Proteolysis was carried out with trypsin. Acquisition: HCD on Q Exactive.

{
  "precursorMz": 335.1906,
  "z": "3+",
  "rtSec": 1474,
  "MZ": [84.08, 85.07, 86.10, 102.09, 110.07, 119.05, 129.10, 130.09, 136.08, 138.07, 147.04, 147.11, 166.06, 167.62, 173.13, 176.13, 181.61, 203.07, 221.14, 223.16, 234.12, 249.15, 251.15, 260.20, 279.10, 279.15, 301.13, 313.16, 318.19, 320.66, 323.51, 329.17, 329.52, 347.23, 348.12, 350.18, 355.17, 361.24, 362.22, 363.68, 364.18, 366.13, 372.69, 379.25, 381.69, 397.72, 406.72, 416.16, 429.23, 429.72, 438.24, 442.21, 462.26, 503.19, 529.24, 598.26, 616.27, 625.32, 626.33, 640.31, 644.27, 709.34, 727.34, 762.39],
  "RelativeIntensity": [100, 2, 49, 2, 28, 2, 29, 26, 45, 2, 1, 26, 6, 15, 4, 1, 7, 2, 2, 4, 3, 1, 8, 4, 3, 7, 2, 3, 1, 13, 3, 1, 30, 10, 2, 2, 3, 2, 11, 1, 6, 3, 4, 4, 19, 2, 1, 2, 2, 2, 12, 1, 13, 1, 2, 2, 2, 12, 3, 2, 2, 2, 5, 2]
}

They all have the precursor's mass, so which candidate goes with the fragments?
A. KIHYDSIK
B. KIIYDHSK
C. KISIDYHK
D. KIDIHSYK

The answer is A, KIHYDSIK.

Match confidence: confident
Matched peaks: {"Imm-K-NH3": 84.08, "Imm-L/I": 86.10, "Imm-H": 110.07, "y1-H2O": 129.10, "y1-NH3": 130.09, "Imm-Y": 136.08, "y1": 147.11, "b3-NH3^2": 181.61, "internal DS": 203.07, "internal IH-CO": 223.16, "internal IH": 251.15, "y2": 260.20, "internal YD": 279.10, "internal HY": 301.13, "y5^2": 313.16, "b5-NH3^2": 320.66, "b5^2": 329.17, "precursor-NH3^3": 329.52, "y3": 347.23, "internal YDS-H2O": 348.12, "b3-H2O": 361.24, "b3-NH3": 362.22, "b6-H2O^2": 363.68, "b6-NH3^2": 364.18, "internal YDS": 366.13, "b6^2": 372.69, "b3": 379.25, "y6^2": 381.69, "internal HYD": 416.16, "b7^2": 429.23, "y7-NH3^2": 429.72, "y7^2": 438.24, "y4": 462.26, "internal HYDS": 503.19, "internal IHYD": 529.24, "y5": 625.32, "b5-NH3": 640.31, "b6-NH3": 727.34, "y6": 762.39}